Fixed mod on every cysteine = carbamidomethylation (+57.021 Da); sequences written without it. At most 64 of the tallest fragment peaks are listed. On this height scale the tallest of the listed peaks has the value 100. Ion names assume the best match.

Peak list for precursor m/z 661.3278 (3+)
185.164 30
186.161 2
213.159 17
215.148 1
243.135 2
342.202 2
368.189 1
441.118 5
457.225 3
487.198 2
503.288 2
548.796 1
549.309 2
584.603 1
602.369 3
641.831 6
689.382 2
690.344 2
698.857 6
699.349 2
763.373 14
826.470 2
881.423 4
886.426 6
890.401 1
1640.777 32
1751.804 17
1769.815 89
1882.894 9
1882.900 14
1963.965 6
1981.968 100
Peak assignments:
y4 503.288
y5 +V 602.369
y6 +S 689.382
y9^2 +NRH 548.796
y11^2 +GE 641.831
y12^2 +N 698.857
y13^2 +E 763.373
y14 +D 1640.777
y15 +E 1769.815
y16 +L 1882.900
b2 +VL 213.159
b3 +E 342.202
b4 +D 457.225
y12-NH3^2 690.344
y15-H2O 1751.804
a2 185.164
precursor 1981.968
LE internal 243.135
LEDE internal 487.198
Best match: VLEDENGENRHSVTNLR
Assignment confidence: confident
Monoisotopic mass: 1980.9613 Da; Bonds covered: 10 of 16; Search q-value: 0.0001; Precursor neutral mass: 1980.962 Da; Stretches of unproven order: G7-E8, N9-H11, T14-R17

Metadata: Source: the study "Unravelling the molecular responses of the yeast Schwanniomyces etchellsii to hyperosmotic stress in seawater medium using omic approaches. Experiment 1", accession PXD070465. Sample details: organism: Schwanniomyces etchellsii; strain: CECT 11406; material: yeast cells. The proteins underwent trypsin digestion. Run on TripleTOF 6600+.